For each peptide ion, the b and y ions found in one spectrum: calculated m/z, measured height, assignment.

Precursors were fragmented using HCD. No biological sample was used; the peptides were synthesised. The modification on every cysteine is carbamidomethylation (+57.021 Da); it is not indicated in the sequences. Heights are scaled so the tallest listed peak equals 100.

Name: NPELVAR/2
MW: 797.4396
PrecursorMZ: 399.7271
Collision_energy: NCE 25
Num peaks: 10
175.119 7 y1
212.103 10 b2
246.156 37 y2
341.146 7 b3
342.706 100 y6²⁺
345.224 30 y3
454.230 2 b4
458.309 40 y4
587.351 29 y5
684.404 6 y6

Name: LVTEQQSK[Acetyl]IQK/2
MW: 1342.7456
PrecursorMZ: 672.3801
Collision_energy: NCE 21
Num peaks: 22
147.113 14 y1
213.160 34 b2
275.171 15 y2
314.207 11 b3
388.255 13 y3
443.250 8 b4
451.259 9 y7²⁺
515.780 4 y8²⁺
558.361 6 y4
566.304 100 y9²⁺
571.309 8 b5
615.838 8 y10²⁺
645.393 24 y5
699.367 8 b6
773.452 19 y6
786.399 3 b7
901.510 20 y7
956.505 5 b8
1030.553 11 y8
1069.589 7 b9
1131.600 38 y9
1197.647 5 b10

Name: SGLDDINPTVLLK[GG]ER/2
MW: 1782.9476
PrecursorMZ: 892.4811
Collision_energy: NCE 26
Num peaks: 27
175.119 4 y1
258.145 2 b3
304.162 6 y2
373.172 6 b4
488.199 19 b5
535.322 3 y8²⁺
546.299 12 y3
592.343 3 y9²⁺
601.283 19 b6
659.383 10 y4
706.399 2 y11²⁺
715.326 20 b7
763.912 4 y12²⁺
772.468 30 y5
812.378 2 b8
820.454 2 y13²⁺
871.536 5 y6
913.426 2 b9
972.584 5 y7
1012.495 6 b10
1069.636 100 y8
1125.579 3 b11
1183.679 69 y9
1238.663 3 b12
1296.763 9 y10
1411.790 6 y11
1526.817 2 y12

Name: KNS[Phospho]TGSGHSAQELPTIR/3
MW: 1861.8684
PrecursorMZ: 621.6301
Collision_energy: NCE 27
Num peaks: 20
175.119 19 y1
243.145 19 b2
425.166 36 b8²⁺
428.748 8 y7²⁺
468.682 38 b9²⁺
486.303 100 y4
504.201 36 b10²⁺
568.213 48 b5
599.388 59 y5
632.751 63 b12²⁺
676.849 23 y13²⁺
689.293 40 b13²⁺
727.373 32 y14²⁺
728.430 56 y6
810.872 25 y15²⁺
849.325 14 b8
856.489 68 y7
867.894 31 y16²⁺
927.526 44 y8
1014.558 37 y9

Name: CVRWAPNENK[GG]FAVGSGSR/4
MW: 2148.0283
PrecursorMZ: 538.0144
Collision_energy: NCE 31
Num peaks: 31
175.119 5 y1
203.606 4 y4²⁺
232.117 6 y5²⁺
260.106 2 b2
262.151 2 y2
281.651 3 y6²⁺
301.647 3 b4²⁺
319.172 13 y3
337.166 7 b5²⁺
385.692 4 b6²⁺
406.204 18 y4
416.207 5 b3
442.713 3 b7²⁺
463.226 100 y5
507.235 5 b8²⁺
511.773 2 y9²⁺
562.294 28 y6
564.256 2 b9²⁺
568.794 3 y10²⁺
602.287 7 b4
633.331 23 y7
673.324 58 b5
685.325 6 b10²⁺
690.337 4 y12²⁺
738.863 7 y13²⁺
758.859 2 b11²⁺
780.400 9 y8
794.378 7 b12²⁺
884.420 7 b7
1013.462 5 b8
1127.505 4 b9